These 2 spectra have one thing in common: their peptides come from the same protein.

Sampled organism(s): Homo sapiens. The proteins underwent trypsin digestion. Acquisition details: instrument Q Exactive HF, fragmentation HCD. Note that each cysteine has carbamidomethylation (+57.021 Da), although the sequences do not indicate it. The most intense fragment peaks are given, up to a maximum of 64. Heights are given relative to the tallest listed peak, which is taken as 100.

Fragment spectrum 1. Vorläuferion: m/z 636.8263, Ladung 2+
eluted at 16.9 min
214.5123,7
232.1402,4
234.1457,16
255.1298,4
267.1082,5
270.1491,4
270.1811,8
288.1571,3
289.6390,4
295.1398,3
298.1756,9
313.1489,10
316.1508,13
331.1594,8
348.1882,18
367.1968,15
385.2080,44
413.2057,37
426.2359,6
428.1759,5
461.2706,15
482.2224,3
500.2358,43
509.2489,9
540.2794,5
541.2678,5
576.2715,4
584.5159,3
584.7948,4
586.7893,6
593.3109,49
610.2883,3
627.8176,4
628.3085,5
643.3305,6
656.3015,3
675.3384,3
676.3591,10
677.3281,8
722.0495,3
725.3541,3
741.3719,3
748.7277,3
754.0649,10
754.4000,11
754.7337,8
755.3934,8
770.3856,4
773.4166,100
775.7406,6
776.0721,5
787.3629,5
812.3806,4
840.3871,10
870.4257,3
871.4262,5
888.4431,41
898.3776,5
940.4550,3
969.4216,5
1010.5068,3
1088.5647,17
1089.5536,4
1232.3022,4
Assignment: SPK[+72.0211]DPSQLNSK, strong
Annotation: 773.4166 = y7 | 593.3109 = y10++ | 385.2080 = b3 | 500.2358 = b4 | 888.4431 = y8 | 413.2057 = internal PK[+72.0211]D | 348.1882 = y3 | 1088.5647 = y9 | 234.1457 = y2 | 367.1968 = b3-H2O | 461.2706 = y4 | 316.1508 = internal K[+72.0211]D | 676.3591 = y6 | 313.1489 = internal PSQ | 298.1756 = internal PK[+72.0211] | 331.1594 = y3-NH3 | 270.1811 = internal PK[+72.0211]-CO | 426.2359 = internal PSQL | 628.3085 = precursor-NH3++ | 540.2794 = internal PSQLN | 428.1759 = internal DPSQ | 627.8176 = precursor-H2O++ | 584.7948 = y10-NH3++ | 812.3806 = b7 | 288.1571 = internal K[+72.0211]D-CO | 482.2224 = b4-H2O | 870.4257 = y8-H2O | 295.1398 = internal PSQ-H2O

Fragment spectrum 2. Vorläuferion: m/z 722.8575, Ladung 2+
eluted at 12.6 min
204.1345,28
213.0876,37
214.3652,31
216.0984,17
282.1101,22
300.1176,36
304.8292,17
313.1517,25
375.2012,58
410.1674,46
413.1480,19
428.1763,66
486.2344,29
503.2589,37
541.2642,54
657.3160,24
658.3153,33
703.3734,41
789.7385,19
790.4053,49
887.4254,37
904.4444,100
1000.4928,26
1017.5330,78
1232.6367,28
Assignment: DPSQLNSK[+72.0211]QGNGK, strong
Annotation: 904.4444 = y8 | 1017.5330 = y9 | 428.1763 = b4 | 375.2012 = y4 | 541.2642 = b5 | 790.4053 = y7 | 410.1674 = b4-H2O | 703.3734 = y6 | 503.2589 = y5 | 213.0876 = b2 | 887.4254 = y8-NH3 | 300.1176 = b3 | 486.2344 = y5-NH3 | 1232.6367 = y11 | 204.1345 = y2 | 1000.4928 = y9-NH3 | 313.1517 = internal PSQ | 282.1101 = b3-H2O | 216.0984 = internal SQ

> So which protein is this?
THUMP domain-containing protein 1 (THUMPD1, Q9NXG2).

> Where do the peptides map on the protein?
SPKDPSQLNSK (270-280), DPSQLNSKQGNGK (273-285).

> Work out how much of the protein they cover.
Coverage: 16 of 353 residues, 5%.